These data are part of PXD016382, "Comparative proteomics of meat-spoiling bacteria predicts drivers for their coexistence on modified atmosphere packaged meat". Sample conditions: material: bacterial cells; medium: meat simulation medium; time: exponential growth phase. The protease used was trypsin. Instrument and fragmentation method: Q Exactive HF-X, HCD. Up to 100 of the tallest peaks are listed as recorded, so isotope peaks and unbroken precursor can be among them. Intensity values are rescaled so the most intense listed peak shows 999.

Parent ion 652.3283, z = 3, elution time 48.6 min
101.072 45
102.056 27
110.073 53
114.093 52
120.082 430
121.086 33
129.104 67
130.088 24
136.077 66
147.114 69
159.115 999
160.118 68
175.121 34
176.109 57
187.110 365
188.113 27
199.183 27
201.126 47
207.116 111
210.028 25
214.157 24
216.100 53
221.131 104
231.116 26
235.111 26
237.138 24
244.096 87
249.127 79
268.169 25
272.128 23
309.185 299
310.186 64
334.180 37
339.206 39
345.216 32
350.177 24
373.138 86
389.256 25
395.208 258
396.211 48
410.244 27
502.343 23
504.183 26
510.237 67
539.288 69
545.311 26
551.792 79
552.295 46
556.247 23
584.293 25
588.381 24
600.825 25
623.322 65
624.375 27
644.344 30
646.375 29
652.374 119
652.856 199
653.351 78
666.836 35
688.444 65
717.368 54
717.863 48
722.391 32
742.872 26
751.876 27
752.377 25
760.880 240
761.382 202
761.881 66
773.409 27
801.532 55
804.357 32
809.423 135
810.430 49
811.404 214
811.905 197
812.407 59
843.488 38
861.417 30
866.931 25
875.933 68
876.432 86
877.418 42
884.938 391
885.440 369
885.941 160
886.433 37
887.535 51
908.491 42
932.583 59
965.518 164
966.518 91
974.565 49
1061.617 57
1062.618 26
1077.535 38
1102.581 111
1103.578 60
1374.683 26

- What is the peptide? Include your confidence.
  SVFTSTTEHGVSVLDYGR
Confidence: 0.99
Other contenders: none close

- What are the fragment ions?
  159.115  a2
120.082  Imm-F
884.938  y16++
885.440  y16++ isotope
187.110  b2
395.208  y3
760.880  y14++
811.404  y15++
761.382  y14++ isotope
811.905  y15++ isotope
965.518  y9
885.941  y16++ 2nd isotope
809.423  y7
1102.581  y10
221.131  FT-CO internal
966.518  y9 isotope
876.432  y16-NH3++
249.127  FT internal
551.792  y10++
875.933  y16-H2O++
160.118  a2 isotope
510.237  y4
136.077  Imm-Y
761.881  y14++ 2nd isotope
623.322  y5
1103.578  y10 isotope
812.407  y15++ 2nd isotope
717.368  y13++
110.073  Imm-H
810.430  y7 isotope
396.211  y3 isotope
552.295  y10++ isotope
908.491  y8
334.180  b3
666.836  b13++
175.121  y1
121.086  Imm-F isotope
722.391  y6
102.056  Imm-E
188.113  b2 isotope
751.876  y14-H2O++
231.116  FT-H2O internal
752.377  y14-H2O++ isotope

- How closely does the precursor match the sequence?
  Error +10.1 ppm vs. calculated m/z 652.3217.

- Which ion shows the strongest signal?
  Assignment for m/z 159.115: a2, i.e. the first 2 residues (SV), charge 1+, minus CO.